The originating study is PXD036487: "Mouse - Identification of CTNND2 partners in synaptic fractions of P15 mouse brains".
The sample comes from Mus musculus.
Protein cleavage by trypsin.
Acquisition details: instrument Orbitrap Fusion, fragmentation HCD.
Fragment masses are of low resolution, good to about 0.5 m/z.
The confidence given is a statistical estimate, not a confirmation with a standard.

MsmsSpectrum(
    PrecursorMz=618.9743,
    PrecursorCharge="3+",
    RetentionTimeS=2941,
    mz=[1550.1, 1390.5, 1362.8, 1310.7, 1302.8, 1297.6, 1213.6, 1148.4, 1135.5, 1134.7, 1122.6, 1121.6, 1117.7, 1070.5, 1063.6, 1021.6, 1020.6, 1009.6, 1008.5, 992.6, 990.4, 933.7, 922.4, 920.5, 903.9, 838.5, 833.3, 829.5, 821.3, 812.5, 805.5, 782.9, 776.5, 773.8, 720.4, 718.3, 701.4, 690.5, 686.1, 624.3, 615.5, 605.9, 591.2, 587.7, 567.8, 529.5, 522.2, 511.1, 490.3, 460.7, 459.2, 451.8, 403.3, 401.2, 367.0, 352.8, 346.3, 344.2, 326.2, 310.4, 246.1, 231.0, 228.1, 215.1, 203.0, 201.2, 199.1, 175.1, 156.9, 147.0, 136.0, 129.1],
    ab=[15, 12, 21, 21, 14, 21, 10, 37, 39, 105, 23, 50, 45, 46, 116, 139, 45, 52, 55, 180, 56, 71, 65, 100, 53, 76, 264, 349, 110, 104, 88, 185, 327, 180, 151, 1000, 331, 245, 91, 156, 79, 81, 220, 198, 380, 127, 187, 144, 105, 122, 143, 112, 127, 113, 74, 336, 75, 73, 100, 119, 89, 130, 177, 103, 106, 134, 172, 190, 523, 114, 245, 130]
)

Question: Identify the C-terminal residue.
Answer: Arginine (R)

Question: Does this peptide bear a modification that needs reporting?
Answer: No modification to report.

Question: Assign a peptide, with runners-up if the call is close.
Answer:
#1 VDGKTGDIFTTETSIDR (secure)

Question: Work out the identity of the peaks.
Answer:
  156.9 y1-H2O+
  175.1 y1+
  215.1 b2+
  403.3 y3+
  490.3 y4+
  567.8 b11++
  591.2 y5+
  718.3 b14-H2O++ or b14-NH3++
  720.4 y6+
  821.3 y7+
  922.4 y8+
  1297.6 y11+

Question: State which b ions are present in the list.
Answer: b2 and b11.

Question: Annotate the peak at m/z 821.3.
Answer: m/z 821.3 corresponds to y7+, i.e. the last 7 residues (TETSIDR), charge 1+.

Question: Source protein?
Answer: Protocadherin 1 (Pcdh1, Q8CFX3), residues 79 to 95.

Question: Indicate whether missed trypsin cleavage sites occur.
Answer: Yes; the enzyme missed 1, after K4.